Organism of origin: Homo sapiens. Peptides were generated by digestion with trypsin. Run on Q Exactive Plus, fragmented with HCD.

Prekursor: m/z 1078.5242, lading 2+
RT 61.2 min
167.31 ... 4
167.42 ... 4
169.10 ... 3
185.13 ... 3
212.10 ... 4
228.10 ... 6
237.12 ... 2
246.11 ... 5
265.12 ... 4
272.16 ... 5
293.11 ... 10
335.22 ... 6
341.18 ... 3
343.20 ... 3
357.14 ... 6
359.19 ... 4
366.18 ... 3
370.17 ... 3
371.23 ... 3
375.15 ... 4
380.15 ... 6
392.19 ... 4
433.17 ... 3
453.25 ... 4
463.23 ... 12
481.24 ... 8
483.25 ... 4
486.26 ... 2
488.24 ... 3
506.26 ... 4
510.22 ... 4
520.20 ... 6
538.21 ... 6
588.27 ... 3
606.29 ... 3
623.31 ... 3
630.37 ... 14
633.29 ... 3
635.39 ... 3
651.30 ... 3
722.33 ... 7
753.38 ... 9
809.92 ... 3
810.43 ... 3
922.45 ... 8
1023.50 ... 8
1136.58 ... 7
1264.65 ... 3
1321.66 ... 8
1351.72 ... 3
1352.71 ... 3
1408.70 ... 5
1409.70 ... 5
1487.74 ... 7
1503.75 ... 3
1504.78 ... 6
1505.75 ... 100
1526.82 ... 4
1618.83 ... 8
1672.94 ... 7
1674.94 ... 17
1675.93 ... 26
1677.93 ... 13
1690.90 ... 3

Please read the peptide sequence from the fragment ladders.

From precursor m/z 1078.5242 and charge 2+, the neutral mass comes to 2155.034 Da.

y ladder, read from the C-terminal end, beginning with water plus a proton (19.018):
y1 185.13: +166.11 = R(+10.01)
y2 272.16: +87.03 = S
y3 343.20: +71.04 = A
y4 506.26: +163.06 = Y
y6 722.33: +216.07 = tentatively D + T, or E + S, order unknown
y8 922.45: +200.12 = tentatively L/I + S, or T + V, order unknown
y9 1023.50: +101.05 = T
y10 1136.58: +113.08 = L/I
y11 1264.65: +128.07 = Q
y12 1321.66: +57.01 = G
y13 1408.70: +87.04 = S
y14 1505.75: +97.05 = P
y15 1618.83: +113.08 = L/I
MH+ exceeds the last y ion by 537.21, corresponding to a gap of unknown composition

b series (read from the N-terminus; start 1.007, a proton):
b2 293.11: +292.10 = tentatively E + Y, order unknown
b3 380.15: +87.04 = S
b5 538.21: +158.06 = tentatively A + S, or G + T, order unknown
b6 651.30: +113.09 = L/I

These steps get as far as {292.10}S{158.06}LPSGQLT{200.12}{216.07}YASR[Label:13C(6)15N(4)], leaving the gaps open. L = Leu or Ile.

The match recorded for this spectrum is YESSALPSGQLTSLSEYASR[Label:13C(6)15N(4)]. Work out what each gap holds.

YE weighs 292.106, for the gap of 292.10.
SA weighs 158.069, for the gap of 158.06.
SL weighs 200.116, for the gap of 200.12.
SE weighs 216.075, for the gap of 216.07.
Peptide mass: 2155.031 Da (calculated).

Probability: 99%
Labelled peaks: 1505.75 y14; 293.11 b2; 753.38 y14^2; 922.45 y8; 1321.66 y12; 1023.50 y9; 1618.83 y15; 722.33 y6; 1136.58 y10; 1487.74 y14-H2O; 520.20 b5-H2O; 228.10 internal SSA-H2O; 538.21 b5; 380.15 b3; 1409.70 y13 M+1; 246.11 internal SSA; 272.16 y2; 1408.70 y13; 483.25 internal PSGQL; 510.22 a5; 375.15 internal ESSA; 265.12 a2; 506.26 y4; 359.19 internal SSAL; 623.31 a6; 810.43 y15^2 M+1; 1503.75 b15-H2O; 651.30 b6; 633.29 b6-H2O; 370.17 internal PSGQ; 809.92 y15^2; 1264.65 y11; 185.13 y1; 343.20 y3